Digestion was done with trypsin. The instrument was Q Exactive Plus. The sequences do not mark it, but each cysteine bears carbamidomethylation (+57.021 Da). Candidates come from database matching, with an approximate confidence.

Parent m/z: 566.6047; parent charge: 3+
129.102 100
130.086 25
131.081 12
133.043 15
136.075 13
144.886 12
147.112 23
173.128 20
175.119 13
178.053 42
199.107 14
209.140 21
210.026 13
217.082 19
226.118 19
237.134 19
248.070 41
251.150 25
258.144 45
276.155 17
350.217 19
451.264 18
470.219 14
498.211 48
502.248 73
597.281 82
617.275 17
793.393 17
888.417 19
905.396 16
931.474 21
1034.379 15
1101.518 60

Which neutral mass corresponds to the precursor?
Subtract 1.00728 from the m/z and multiply the result by 3: 1696.792 Da.

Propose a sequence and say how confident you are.
SCLHVPVCKDPEEK
Match confidence: near certain, 99%

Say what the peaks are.
129.102 (y1-H2O); 130.086 (y1-NH3); 133.043 (immonium C(cam)); 147.112 (y1); 209.140 (int(HV-CO)); 237.134 (int(HV)); 248.070 (b2); 251.150 (int(LH)); 258.144 (y2-H2O); 276.155 (y2); 350.217 (int(LHV)); 470.219 (a4); 498.211 (b4); 502.248 (y4); 597.281 (b5); 617.275 (y5); 793.393 (b7); 905.396 (y7); 1101.518 (y9)